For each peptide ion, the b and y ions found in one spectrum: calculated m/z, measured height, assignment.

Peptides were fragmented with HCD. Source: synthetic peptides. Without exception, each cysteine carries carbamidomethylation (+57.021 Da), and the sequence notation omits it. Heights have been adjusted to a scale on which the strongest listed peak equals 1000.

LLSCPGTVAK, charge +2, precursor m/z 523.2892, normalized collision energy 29
147.113 <40> (y1+)
218.150 <40> (y2+)
227.175 <300> (b2+)
286.674 <10> (y6++)
314.207 <50> (b3+)
317.218 <30> (y3+)
366.689 <50> (y7++)
410.205 <20> (y8++)
418.266 <10> (y4+)
466.747 <30> (y9++)
475.287 <20> (y5+)
572.340 <650> (y6+)
732.371 <150> (y7+)
819.403 <1000> (y8+)
932.487 <110> (y9+)

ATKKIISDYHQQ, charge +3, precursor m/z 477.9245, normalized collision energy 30
147.076 <760> (y1+)
173.092 <354> (b2+)
271.687 <73> (b5++)
275.135 <271> (y2+)
301.187 <62> (b3+)
328.229 <281> (b6++)
371.745 <52> (b7++)
389.162 <42> (y6++)
412.194 <292> (y3+)
429.282 <167> (b4+)
445.704 <31> (y7++)
542.366 <479> (b5+)
566.293 <208> (y9++)
575.257 <490> (y4+)
579.319 <677> (b10++)
630.341 <438> (y10++)
643.349 <240> (b11++)
655.450 <94> (b6+)
680.865 <198> (y11++)
690.284 <333> (y5+)
777.316 <1000> (y6+)
890.400 <240> (y7+)
1003.484 <125> (y8+)
1020.572 <125> (b9+)
1131.579 <62> (y9+)

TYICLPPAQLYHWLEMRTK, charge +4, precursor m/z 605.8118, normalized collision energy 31
147.113 <70> (y1+)
248.160 <10> (y2+)
265.118 <370> (b2+)
378.202 <110> (b3+)
404.262 <20> (y3+)
482.258 <30> (y7++)
535.302 <80> (y4+)
538.233 <230> (b4+)
550.787 <60> (y8++)
558.292 <100> (y13+++)
590.643 <670> (y14+++)
632.319 <100> (y9++)
651.317 <130> (b5+)
664.345 <130> (y5+)
688.861 <90> (y10++)
748.370 <60> (b6+)
752.890 <120> (y11++)
777.429 <140> (y6+)
788.409 <220> (y12++)
836.935 <760> (y13++)
885.461 <1000> (y14++)
942.003 <130> (y15++)
963.508 <160> (y7+)
1100.567 <110> (y8+)
1263.630 <60> (y9+)

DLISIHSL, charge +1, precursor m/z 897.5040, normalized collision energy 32
219.134 <30> (y2+)
229.118 <320> (b2+)
342.202 <260> (b3+)
356.193 <1000> (y3+)
429.234 <350> (b4+)
469.277 <90> (y4+)
542.318 <30> (b5+)
556.309 <180> (y5+)
669.393 <50> (y6+)
679.377 <300> (b6+)
766.409 <160> (b7+)
782.477 <30> (y7+)

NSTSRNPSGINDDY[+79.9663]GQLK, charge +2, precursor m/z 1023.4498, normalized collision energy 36
147.113 <690> (y1+)
202.082 <150> (b2+)
260.197 <980> (y2+)
388.255 <110> (y3+)
445.277 <550> (y4+)
546.263 <680> (b5+)
660.306 <1000> (b6+)
688.307 <870> (y5+)
757.359 <140> (b7+)
803.333 <560> (y6+)
844.391 <490> (b8+)
901.412 <440> (b9+)
918.360 <260> (y7+)
1014.496 <900> (b10+)
1032.403 <310> (y8+)
1128.539 <610> (b11+)
1202.509 <150> (y10+)
1243.566 <750> (b12+)
1358.593 <840> (b13+)
1386.594 <230> (y12+)
1658.644 <140> (b15+)

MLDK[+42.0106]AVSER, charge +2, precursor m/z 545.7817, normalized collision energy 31
175.119 <80> (y1+)
245.132 <150> (b2+)
304.162 <40> (y2+)
360.159 <50> (b3+)
366.206 <40> (y6++)
391.194 <240> (y3+)
423.719 <50> (y7++)
480.261 <90> (y8++)
490.262 <260> (y4+)
530.264 <40> (b4+)
561.299 <460> (y5+)
601.301 <40> (b5+)
731.405 <250> (y6+)
846.432 <1000> (y7+)
959.516 <200> (y8+)

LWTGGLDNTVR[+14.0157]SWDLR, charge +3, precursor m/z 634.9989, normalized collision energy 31
175.119 <40> (y1+)
288.203 <620> (y2+)
300.171 <190> (b2+)
401.218 <20> (b3+)
580.812 <120> (y9++)
638.326 <50> (y10++)
676.341 <20> (y5+)
694.868 <20> (y11++)
723.378 <80> (y12++)
743.372 <20> (b7+)
751.889 <340> (y13++)
802.413 <1000> (y14++)
895.453 <90> (y15++)

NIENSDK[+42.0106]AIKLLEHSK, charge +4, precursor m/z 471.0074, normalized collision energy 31
147.113 <350> (y1+)
228.134 <580> (b2+)
234.145 <610> (y2+)
357.177 <250> (b3+)
371.204 <540> (y3+)
427.758 <530> (y7++)
471.220 <220> (b4+)
484.300 <290> (y8++)
500.246 <440> (y4+)
519.819 <530> (y9++)
604.872 <920> (y10++)
613.330 <660> (y5+)
662.385 <480> (y11++)
705.901 <1000> (y12++)
726.414 <930> (y6+)
762.923 <280> (y13++)
854.509 <380> (y7+)
967.594 <90> (y8+)
1038.631 <240> (y9+)